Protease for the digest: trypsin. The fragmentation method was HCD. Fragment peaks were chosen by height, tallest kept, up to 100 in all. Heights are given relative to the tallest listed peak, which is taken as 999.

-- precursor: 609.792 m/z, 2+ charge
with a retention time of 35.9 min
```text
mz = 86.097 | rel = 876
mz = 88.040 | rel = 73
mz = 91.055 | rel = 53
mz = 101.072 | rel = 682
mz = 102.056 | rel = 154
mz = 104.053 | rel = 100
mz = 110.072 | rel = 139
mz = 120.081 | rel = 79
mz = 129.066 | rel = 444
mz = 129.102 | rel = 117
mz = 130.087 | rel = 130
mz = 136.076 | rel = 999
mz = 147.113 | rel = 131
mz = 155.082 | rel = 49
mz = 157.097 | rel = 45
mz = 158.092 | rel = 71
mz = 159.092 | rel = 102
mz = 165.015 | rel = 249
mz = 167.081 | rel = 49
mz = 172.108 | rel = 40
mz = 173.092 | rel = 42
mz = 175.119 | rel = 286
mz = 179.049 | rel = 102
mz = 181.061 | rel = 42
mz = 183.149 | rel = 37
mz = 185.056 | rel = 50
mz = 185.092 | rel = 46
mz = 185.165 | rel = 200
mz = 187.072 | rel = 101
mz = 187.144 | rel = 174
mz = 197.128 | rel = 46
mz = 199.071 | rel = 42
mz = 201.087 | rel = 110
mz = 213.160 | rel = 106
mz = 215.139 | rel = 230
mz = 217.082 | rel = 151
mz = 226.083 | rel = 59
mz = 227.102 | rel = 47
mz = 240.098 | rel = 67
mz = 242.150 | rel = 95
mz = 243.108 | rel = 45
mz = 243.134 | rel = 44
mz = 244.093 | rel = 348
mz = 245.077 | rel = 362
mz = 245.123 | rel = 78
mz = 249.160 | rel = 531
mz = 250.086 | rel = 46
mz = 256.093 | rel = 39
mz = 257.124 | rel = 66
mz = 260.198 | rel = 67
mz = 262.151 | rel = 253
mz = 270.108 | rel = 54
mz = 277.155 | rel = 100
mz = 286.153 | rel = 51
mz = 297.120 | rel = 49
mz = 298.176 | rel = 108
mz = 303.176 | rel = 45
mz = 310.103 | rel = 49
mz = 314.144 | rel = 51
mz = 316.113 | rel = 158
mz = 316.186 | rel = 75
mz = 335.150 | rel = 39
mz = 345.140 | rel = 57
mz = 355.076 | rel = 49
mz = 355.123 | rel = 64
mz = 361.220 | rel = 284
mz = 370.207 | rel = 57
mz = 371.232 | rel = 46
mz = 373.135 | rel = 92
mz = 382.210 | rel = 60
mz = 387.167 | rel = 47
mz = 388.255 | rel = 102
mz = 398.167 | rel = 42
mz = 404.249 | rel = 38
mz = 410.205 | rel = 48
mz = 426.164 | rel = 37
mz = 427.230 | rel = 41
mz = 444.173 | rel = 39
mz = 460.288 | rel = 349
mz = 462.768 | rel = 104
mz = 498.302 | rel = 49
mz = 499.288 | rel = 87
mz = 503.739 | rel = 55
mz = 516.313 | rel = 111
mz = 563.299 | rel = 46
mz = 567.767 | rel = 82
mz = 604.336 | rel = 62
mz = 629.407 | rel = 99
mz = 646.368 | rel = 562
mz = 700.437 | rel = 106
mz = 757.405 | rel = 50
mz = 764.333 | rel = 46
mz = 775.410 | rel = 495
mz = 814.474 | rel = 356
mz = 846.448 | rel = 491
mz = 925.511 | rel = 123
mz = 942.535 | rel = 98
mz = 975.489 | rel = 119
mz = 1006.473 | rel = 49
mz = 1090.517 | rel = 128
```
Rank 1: GADEAEWVVSR - 99%
Intensity explained: 39%; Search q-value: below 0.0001; Neutral mass: 1217.569 Da
Matched peaks: 88.040 (imm. D), 101.072 (a2), 102.056 (imm. E), 129.066 (b2), 158.092 (y1-17), 159.092 (imm. W), 175.119 (y1), 226.083 (b3-18), 244.093 (b3), 245.123 (y2-17), 262.151 (y2), 316.113 (internal ADE), 345.140 (a4), 355.123 (b4-18), 361.220 (y3), 373.135 (b4), 387.167 (internal AEW), 426.164 (b5-18), 444.173 (b5), 460.288 (y4), 646.368 (y5), 757.405 (y6-18), 775.410 (y6), 846.448 (y7), 975.489 (y8), 1090.517 (y9)
Likely co-fragmented peptide: YLQNAIQQLK, charge 2, m/z 609.85; its peaks: 147.113 (y1), 260.198 (y2), 277.155 (b2), 388.255 (y3), 516.313 (y4), 700.437 (y6), 814.474 (y7), 942.535 (y8)